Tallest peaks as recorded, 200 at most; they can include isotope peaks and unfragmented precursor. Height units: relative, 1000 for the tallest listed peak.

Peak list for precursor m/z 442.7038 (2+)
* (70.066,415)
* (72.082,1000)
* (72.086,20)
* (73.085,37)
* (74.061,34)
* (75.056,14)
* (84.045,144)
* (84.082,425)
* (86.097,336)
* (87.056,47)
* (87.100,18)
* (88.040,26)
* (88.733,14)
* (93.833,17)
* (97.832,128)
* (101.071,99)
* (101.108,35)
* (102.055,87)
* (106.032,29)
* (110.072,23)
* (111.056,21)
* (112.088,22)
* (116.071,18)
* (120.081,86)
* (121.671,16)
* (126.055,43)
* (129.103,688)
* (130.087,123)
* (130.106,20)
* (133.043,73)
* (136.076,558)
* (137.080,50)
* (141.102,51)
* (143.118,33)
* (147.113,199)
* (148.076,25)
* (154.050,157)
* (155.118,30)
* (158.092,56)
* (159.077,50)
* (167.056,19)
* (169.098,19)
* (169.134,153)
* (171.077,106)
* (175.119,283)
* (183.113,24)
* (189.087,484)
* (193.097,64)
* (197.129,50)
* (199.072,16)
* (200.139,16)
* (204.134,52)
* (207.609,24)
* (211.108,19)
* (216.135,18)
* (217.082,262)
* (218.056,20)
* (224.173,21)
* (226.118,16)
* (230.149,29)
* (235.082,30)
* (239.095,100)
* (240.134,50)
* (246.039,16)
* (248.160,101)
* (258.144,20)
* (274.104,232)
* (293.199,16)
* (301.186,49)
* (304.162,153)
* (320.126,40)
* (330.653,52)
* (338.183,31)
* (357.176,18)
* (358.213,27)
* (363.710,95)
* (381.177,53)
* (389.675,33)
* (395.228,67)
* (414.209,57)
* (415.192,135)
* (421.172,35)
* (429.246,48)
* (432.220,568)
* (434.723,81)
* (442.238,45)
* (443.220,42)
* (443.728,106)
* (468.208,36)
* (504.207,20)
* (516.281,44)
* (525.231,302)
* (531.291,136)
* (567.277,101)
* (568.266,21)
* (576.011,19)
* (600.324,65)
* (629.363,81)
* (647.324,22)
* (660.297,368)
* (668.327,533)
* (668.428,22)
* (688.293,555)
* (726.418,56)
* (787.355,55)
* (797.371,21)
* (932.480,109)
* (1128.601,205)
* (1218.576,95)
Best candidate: SETD[+57.0215]FTK [0.90]
Modified residues: carbamidomethylation on D4; Chemical formula: C37H57N9O16; Calculated mass: 883.3923 Da; Precursor mass error: +0.8 ppm; Explained intensity: 29%; Bond coverage: 6 of 6; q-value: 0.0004; Neutral mass: 883.393 Da
Fragment matches: 74.061 (T immonium); 84.045 (E-H2O immonium); 84.082 (K-NH3 immonium); 101.108 (K immonium); 102.055 (E immonium); 120.081 (F immonium); 129.103 (y(1)-H2O); 130.087 (y(1)-NH3); 130.106 (y(1)-H2O isotope); 147.113 (y(1)); 189.087 (a(2)); 199.072 (b(2)-H2O); 217.082 (b(2)); 230.149 (y(2)-H2O); 248.160 (y(2)); 395.228 (y(3)); 567.277 (y(4)); 668.327 (y(5)); 797.371 (y(6))

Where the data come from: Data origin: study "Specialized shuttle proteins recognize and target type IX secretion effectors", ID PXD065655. The sample analysed here came from Flavobacterium johnsoniae. Cells cross-linked with DSSO, lysed in DDM, anti-GFP agarose pull-down, short SDS-PAGE stacking, in-gel trypsin digest; nanoLC C18 50 cm, Q Exactive Plus, data-dependent top-10 HCD, label-free quantification. The proteins underwent trypsin digestion. Mass spectrometer used: Q Exactive Plus. The software merged each recognised isotope cluster into one peak at charge 1.